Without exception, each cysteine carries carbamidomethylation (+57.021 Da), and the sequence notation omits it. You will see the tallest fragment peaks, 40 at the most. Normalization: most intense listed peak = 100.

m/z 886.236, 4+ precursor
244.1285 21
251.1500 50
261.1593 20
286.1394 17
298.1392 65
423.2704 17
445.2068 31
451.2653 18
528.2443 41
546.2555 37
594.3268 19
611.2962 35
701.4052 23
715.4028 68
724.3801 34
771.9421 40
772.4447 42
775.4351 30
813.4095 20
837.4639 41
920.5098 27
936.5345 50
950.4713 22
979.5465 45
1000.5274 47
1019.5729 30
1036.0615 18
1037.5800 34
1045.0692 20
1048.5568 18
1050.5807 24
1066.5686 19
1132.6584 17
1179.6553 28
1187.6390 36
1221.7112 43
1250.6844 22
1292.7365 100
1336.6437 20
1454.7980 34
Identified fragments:
* 244.1285 = internal DK
* 251.1500 = internal HL
* 261.1593 = internal FL
* 298.1392 = internal PAE
* 423.2704 = a(4)
* 445.2068 = internal PAEF
* 451.2653 = b(4)
* 546.2555 = internal PAEFT
* 594.3268 = y(11)++
* 611.2962 = b(5)
* 715.4028 = b(13)++
* 724.3801 = b(6)
* 771.9421 = b(14)++
* 772.4447 = b(14)++ 13C
* 837.4639 = b(7)
* 920.5098 = b(17)++
* 936.5345 = b(8)
* 979.5465 = y(9)
* 1000.5274 = y(19)++
* 1019.5729 = b(9)-H2O
* 1037.5800 = b(9)
* 1048.5568 = y(20)-NH3++
* 1050.5807 = y(10)
* 1132.6584 = b(10)-H2O
* 1187.6390 = y(11)
* 1221.7112 = b(11)
* 1292.7365 = b(12)
* 1454.7980 = y(14)
Top hit: LLSHCLLVTLAAHLPAEFTPAVHASLDKFLASV (0.90)
Mods: only the fixed ones
Formula: C164H261N41O44S
Matched intensity: 79%
Backbone bonds with an ion: 15 of 32
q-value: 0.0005
Protein: Hemoglobin subunit alpha (HBA1, P69905)
Position in protein: 101-133
Taxon: Homo sapiens

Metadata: Source organism: Homo sapiens. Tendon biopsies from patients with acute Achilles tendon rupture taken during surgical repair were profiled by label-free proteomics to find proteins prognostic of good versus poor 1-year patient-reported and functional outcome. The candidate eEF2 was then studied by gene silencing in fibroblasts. Digestion protease: trypsin. Fragmentation = HCD.